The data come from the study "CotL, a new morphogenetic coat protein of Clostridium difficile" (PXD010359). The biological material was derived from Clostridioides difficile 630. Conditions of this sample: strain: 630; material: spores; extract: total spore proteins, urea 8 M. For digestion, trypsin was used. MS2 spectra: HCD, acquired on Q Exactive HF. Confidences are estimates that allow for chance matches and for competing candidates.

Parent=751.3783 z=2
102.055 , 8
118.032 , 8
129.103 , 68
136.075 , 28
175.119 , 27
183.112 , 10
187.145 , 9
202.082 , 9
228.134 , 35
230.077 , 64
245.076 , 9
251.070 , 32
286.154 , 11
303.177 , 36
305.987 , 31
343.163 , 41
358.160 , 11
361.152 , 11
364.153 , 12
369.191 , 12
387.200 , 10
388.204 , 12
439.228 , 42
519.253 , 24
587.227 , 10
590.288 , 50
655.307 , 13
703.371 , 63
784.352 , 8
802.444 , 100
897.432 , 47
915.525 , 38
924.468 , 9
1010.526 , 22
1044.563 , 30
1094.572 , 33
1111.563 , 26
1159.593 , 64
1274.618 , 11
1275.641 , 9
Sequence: NDIDEIVIATDAGR
Probability: 99%
Alternatives: none in contention
PTMs: none
Formula: C62H104N18O25
Monoisotopic mass: 1500.7420 Da
Mass error: +0.0 ppm
Share of listed intensity explained: 54%
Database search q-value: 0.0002
Stretches of unproven order: N1-D2, T10-D11, A12-G13
Assigned peaks: 102.055 [imm. E]; 175.119 [y1]; 202.082 [a2]; 230.077 [b2]; 245.076 [internal DE]; 286.154 [y3-NH3]; 303.177 [y3]; 343.163 [b3]; 358.160 [internal IDE]; 519.253 [y5]; 587.227 [b5]; 590.288 [y6]; 703.371 [y7]; 802.444 [y8]; 915.525 [y9]; 1044.563 [y10]; 1159.593 [y11]